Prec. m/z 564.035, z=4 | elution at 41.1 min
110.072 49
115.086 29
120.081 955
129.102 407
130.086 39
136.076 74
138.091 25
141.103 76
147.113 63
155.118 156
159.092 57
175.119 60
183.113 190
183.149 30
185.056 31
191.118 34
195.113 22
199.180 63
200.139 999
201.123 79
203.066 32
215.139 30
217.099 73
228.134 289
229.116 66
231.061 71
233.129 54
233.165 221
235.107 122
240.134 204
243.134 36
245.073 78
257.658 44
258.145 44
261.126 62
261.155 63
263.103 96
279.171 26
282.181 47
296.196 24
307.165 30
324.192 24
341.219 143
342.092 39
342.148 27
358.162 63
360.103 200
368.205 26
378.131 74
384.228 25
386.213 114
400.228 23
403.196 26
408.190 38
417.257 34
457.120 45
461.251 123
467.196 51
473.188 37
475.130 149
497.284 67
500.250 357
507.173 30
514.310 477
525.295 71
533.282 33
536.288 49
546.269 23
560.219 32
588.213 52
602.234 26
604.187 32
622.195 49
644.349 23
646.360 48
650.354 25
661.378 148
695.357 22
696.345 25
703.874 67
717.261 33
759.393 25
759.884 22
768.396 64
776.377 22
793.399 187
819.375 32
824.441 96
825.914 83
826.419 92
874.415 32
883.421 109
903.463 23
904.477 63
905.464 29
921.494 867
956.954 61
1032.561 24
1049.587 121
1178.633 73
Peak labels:
y1 +K	147.11
y3 +NR	417.26
y4 +P	514.31
y4++	257.66
y5 +F	661.38
y6 +Y	824.44
y7 +P	921.49
y7++	461.25
y8 +K	1049.59
y8++	525.30
y9 +E	1178.63
y10++ +L	646.36
y11++ +D	703.87
y12++ +E	768.40
y13++ +D	825.91
y14++ +D	883.42
y15++ +F	956.95
b2 +NL	228.13
b3 +I	341.22
y1-H2O	129.10
y1-NH3	130.09
y3-NH3	400.23
y4-NH3	497.28
y5-NH3	644.35
y8-NH3	1032.56
y11-NH3++	695.36
y12-H2O++	759.39
y12-NH3++	759.88
y14-H2O++	874.42
b3-NH3	324.19
a2	200.14
internal DD-CO	203.07
internal LE-CO	215.14
internal DD	231.06
internal PY-CO	233.13
internal FD-CO	235.11
internal EK-H2O	240.13
internal LE	243.13
internal EK	258.15
internal PY	261.13
internal FD	263.10
internal DDE-H2O	342.09
internal EDL	358.16
internal DDE	360.10
internal PNR	368.21
internal FDD	378.13
internal PYF	408.19
internal DEDL	473.19
internal DDED	475.13
internal FDDE	507.17
internal KPYF	536.29
imm. F	120.08
imm. Y	136.08
y13++ isotope	826.42
Candidate: NLIFDDEDLEKPYFPNRK [secure, 99%]
PTMs: none
Calculated monoisotopic mass: 2252.1113 Da
Share of listed intensity explained: 72%
Measured neutral mass: 2252.111 Da
Residues whose order the peaks leave open: N1-L2, N16-R17

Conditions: Sample conditions: run type: standard. Fragmentation mode: HCD. These are synthetic peptides, not a digest.